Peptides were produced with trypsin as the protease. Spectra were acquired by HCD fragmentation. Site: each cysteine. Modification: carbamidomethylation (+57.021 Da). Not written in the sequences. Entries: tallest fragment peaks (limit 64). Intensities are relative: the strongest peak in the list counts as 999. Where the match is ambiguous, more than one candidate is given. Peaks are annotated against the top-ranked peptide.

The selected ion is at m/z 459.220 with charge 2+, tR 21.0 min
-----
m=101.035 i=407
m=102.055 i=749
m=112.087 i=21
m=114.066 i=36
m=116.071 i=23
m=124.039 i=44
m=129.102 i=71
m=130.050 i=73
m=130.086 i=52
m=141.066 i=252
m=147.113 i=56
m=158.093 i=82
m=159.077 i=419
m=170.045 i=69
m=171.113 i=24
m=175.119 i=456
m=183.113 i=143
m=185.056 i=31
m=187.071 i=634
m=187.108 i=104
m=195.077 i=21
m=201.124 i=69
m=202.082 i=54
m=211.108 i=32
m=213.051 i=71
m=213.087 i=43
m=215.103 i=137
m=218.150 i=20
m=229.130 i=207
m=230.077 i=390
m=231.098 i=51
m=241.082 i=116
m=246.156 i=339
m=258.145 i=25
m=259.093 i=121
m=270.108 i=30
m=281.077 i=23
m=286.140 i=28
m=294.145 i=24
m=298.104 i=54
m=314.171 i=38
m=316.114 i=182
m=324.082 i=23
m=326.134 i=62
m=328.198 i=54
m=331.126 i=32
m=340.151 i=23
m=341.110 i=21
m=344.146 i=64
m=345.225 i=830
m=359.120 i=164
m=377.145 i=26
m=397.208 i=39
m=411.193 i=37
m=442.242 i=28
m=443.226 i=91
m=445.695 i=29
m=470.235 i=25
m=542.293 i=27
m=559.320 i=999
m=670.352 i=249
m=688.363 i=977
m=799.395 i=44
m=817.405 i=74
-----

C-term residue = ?
Arginine [R].

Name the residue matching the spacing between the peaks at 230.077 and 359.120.
The separation is 129.043, consistent with glutamate (E) at residue mass 129.043.

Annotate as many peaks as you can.
559.320: y5, 688.363: y6, 345.225: y3, 102.055: immonium E, 175.119: y1, 101.035: b1, 230.077: b2, 246.156: y2, 670.352: y6-18, 229.130: y2-17, 359.120: b3, 215.103: internal-VD, 259.093: internal-EE, 241.082: internal-EE-18, 187.108: internal-VD-28, 443.226: y4-17, 158.093: y1-17, 817.405: y7, 344.146: internal-EVD, 326.134: internal-EVD-18, 328.198: y3-17, 202.082: a2, 231.098: internal-EE-28, 799.395: y7-18, 314.171: internal-VDV, 331.126: a3, 286.140: internal-DVA, 442.242: y4-18, 542.293: y5-17, 171.113: internal-VA, 341.110: b3-18, 112.087: immonium R-17

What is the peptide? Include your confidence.
#1 [Carbamyl]-GEEVDVAR: 0.99

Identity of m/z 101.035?
m/z 101.035 is b1: the first residue (G), charge 1+.

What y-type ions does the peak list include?
y1, y2, y3, y5, y6 and y7.

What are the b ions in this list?
b1, b2 and b3.